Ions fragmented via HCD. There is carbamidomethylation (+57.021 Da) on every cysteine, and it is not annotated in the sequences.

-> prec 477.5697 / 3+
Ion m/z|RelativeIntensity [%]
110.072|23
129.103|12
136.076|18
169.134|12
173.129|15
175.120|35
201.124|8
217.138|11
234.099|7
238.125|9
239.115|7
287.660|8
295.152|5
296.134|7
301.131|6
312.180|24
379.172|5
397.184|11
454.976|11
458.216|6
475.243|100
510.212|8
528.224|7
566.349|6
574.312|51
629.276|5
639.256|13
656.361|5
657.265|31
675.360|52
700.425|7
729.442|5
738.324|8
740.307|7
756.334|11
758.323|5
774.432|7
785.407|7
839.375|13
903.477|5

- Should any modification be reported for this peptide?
  No, nothing to report.

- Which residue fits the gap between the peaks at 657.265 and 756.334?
  Gap of 99.069 observed, consistent with residue mass 99.068 for valine (V).

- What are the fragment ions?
  y1 +R = 175.12, y2 +H = 312.18, y3 +Y = 475.24, y3^2 = 238.13, y4 +V = 574.31, y4^2 = 287.66, y5 +T = 675.36, y6 +V = 774.43, y7 +E = 903.48, b3 +GTH = 296.13, b4 +T = 397.18, b5 +M = 528.22, b6 +E = 657.27, b7 +V = 756.33, y2-NH3 = 295.15, y3-NH3 = 458.22, b4-H2O = 379.17, b5-H2O = 510.21, b6-H2O = 639.26, b7-H2O = 738.32, b8-H2O = 839.38, a6 = 629.28, internal VT-CO = 173.13, internal VT = 201.12, internal TH = 239.12, internal YH = 301.13, H immonium = 110.07, Y immonium = 136.08

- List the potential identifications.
  GTHTMEVTVYHR 99%